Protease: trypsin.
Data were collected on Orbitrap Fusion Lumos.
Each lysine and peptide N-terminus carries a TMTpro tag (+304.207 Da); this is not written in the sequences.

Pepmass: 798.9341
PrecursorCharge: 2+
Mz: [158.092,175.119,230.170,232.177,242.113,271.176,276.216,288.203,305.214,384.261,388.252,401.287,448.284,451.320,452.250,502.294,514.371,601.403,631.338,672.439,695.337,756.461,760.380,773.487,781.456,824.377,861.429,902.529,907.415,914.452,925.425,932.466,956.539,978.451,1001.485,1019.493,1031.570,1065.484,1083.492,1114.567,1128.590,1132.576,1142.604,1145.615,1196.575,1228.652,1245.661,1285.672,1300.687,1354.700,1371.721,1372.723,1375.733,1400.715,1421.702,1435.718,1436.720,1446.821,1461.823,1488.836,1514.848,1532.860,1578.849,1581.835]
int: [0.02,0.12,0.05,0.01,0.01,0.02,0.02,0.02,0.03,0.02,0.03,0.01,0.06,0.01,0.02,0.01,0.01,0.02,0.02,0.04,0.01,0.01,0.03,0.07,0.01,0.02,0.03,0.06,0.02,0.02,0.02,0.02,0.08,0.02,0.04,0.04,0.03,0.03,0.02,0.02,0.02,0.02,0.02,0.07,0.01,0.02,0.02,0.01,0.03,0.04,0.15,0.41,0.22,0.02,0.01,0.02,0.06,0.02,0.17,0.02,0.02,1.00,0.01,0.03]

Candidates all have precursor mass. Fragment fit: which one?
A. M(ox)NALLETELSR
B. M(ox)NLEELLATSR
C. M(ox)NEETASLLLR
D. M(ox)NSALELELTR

Selected: C, M(ox)NEETASLLLR.

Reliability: confident, 99%
Matched peaks:
- y1, 175.119
- y10, 1145.615
- y7, 773.487
- y8, 902.529
- y6, 672.439
- b7-CH4SO, 1019.493
- b7-H2O, 1065.484
- whole tag, 305.214
- b4-CH4SO, 760.380
- b5-CH4SO, 861.429
- y9, 1031.570
- y2-NH3, 271.176
- b9-CH4SO, 1245.661
- b4, 824.377
- b3-CH4SO, 631.338
- b6-CH4SO, 932.466
- b1, 452.250
- y10-NH3, 1128.590
- b7, 1083.492
- b8-CH4SO, 1132.576
- b5, 925.425
- b5-H2O, 907.415
- y2, 288.203
- b6-H2O, 978.451
- y5, 601.403
- y1-NH3, 158.092
- y3-NH3, 384.261
- y3, 401.287
- y4, 514.371
- b2-CH4SO, 502.294
- b8, 1196.575
- b3, 695.337
- y7-NH3, 756.461